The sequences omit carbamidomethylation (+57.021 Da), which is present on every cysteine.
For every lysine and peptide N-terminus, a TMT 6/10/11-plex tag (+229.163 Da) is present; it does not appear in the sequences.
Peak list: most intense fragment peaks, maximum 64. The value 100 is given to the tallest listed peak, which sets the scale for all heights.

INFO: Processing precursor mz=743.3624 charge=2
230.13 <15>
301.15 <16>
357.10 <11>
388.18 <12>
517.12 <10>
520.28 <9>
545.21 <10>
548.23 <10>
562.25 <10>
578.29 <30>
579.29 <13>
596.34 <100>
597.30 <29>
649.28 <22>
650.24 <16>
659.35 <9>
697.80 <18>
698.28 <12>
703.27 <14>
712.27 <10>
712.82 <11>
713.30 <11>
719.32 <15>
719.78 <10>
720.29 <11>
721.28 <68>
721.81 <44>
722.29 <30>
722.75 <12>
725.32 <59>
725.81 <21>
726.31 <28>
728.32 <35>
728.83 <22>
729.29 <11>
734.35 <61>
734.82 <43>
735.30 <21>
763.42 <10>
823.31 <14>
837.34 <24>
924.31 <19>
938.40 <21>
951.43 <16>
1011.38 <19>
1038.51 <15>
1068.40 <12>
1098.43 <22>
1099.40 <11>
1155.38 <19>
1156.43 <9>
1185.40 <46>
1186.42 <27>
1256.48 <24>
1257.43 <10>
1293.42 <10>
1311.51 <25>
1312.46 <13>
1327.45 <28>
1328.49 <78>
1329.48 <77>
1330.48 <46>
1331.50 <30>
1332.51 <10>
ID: AM(ox)NSMGGFGGVGR
Certainty: very high, 98%
PTMs: oxidation on M2 | Theoretical neutral mass: 1484.7067 Da | Precursor error: +2.4 ppm | Order taken from the database: S4-G9, V11-G12
Annotated peaks:
  301.15 b1
  388.18 y4
  545.21 b3-NH3
  562.25 b3
  649.28 b4 or y7
  734.35 precursor-H2O++
  837.34 y9 or b6
  924.31 y10
  1038.51 y11
  1098.43 b9
  1099.40 b9 iso1
  1155.38 b10
  1156.43 b10 iso1
  1185.40 y12
  1186.42 y12 iso1
  1311.51 b12
  1312.46 b12 iso1

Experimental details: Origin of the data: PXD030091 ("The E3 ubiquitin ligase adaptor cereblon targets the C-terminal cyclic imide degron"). The study's record names Homo sapiens and Bos taurus. The sample: strain: HEK293T; material: cells. Peptides were generated by digestion with trypsin. Setup: Orbitrap Fusion Lumos, CID. Fragment m/z values are accurate only to about 0.5.